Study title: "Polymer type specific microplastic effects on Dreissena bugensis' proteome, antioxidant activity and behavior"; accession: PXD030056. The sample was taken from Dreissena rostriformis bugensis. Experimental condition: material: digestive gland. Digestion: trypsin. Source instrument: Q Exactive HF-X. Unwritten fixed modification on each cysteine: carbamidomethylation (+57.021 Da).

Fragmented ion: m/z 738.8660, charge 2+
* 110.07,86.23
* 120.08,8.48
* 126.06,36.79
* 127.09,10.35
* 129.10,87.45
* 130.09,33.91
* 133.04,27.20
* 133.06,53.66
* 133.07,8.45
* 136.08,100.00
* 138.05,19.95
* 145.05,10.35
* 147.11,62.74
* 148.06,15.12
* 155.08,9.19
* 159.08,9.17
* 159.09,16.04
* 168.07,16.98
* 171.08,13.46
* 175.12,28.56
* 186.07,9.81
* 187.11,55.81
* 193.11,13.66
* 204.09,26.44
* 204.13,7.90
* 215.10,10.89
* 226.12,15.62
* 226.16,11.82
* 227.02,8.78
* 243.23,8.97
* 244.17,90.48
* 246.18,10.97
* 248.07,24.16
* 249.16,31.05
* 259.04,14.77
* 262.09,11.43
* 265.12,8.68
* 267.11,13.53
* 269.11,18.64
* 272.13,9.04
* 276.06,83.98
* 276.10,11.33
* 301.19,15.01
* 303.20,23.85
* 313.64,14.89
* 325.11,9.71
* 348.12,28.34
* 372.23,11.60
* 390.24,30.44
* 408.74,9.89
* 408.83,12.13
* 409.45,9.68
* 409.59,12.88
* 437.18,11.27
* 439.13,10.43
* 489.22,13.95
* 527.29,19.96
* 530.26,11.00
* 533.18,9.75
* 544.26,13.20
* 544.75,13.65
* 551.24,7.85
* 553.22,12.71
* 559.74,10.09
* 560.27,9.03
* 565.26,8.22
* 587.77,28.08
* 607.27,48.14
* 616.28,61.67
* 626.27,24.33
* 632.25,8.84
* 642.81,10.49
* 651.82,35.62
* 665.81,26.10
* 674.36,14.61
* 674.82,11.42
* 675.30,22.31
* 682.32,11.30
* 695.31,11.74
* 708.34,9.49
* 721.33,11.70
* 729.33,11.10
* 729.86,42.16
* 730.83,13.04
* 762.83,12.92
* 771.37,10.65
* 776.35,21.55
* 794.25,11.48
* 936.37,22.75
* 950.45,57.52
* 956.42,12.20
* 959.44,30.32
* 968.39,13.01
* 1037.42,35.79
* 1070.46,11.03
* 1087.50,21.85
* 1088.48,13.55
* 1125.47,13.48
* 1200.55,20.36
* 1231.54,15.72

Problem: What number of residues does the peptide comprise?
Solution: The peptide is 12 residues long.

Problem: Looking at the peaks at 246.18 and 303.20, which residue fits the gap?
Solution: The step is 57.02; glycine (G) has residue mass 57.02 and matches it.

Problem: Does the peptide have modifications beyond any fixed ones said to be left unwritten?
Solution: No modification to report.

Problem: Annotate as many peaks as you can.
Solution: 147.11 (y1+ +K), 246.18 (y2+ +V), 303.20 (y3+ +G), 390.24 (y4+ +S), 527.29 (y5+ +H), 771.37 (y7+ +ED), 682.32 (y11++), 437.18 (b3+ +IYC), 950.45 (b7+), 1087.50 (b8+ +H), 544.26 (b8++), 587.77 (b9++ +S), 1231.54 (b10+ +G), 616.28 (b10++), 665.81 (b11++ +V), 129.10 (y1-H2O+), 130.09 (y1-NH3+), 372.23 (y4-H2O+), 1070.46 (b8-NH3+), 607.27 (b10-H2O++), 249.16 (a2+), 729.86 (parent-H2O++), 110.07 (Imm-H), 133.04 (Imm-C(cam)), 136.08 (Imm-Y)

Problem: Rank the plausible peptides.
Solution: IYCIREDHSGVK
Est. probability: 0.99
Also possible: none close

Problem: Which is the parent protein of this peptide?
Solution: Peptidase S9 prolyl oligopeptidase catalytic domain-containing protein (DPMN_096337, A0A9D4R4M7, Dreissena polymorpha), residues 140 to 151.

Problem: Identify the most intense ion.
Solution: m/z 136.08, ion Imm-Y, the immonium ion of tyrosine.

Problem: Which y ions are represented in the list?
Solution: y1, y2, y3, y4, y5, y7 and y11.

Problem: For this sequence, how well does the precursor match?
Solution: Theoretical m/z 738.8668; mass error -1.1 ppm.